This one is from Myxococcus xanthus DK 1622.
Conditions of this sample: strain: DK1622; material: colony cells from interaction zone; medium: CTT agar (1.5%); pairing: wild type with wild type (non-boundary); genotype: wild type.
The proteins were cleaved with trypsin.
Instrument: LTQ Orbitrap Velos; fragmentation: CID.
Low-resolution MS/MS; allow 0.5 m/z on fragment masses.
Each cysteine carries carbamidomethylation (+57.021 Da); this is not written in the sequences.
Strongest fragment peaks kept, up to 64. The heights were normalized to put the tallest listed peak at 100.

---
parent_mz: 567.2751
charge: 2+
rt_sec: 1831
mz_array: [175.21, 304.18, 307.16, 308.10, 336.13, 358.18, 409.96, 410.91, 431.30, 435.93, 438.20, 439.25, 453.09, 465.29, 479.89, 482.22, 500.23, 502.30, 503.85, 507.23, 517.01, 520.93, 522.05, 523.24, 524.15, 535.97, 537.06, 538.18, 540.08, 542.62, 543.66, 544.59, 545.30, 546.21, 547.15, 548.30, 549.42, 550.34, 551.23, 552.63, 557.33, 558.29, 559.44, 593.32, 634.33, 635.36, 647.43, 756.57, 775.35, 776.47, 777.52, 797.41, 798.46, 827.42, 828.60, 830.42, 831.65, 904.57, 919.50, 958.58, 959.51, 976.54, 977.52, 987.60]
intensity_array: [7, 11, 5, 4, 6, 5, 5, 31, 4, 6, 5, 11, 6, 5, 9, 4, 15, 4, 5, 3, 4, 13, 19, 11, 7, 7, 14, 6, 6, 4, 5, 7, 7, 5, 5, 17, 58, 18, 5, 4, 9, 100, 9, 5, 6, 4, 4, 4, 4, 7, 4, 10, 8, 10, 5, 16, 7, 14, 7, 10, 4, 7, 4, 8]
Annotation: y1 +R 175.21, y2 +E 304.18, y4 +ED 548.30, y5 +V 647.43, y6 +E 776.47, y7 +Q 904.57, b3 +TKQ 358.18, b7 830.42, p-H2O(2+) 558.29, y6 13C 777.52
Proposed peptide: TKQEVEDER
Confidence in the match: secure
PTMs: none; Explained intensity: 29%; Backbone bonds with an ion: 6 of 8; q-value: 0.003; Species: Myxococcus xanthus; Observed mass: 1132.536 Da; Residues the ladder does not order: T1-K2, E6-D7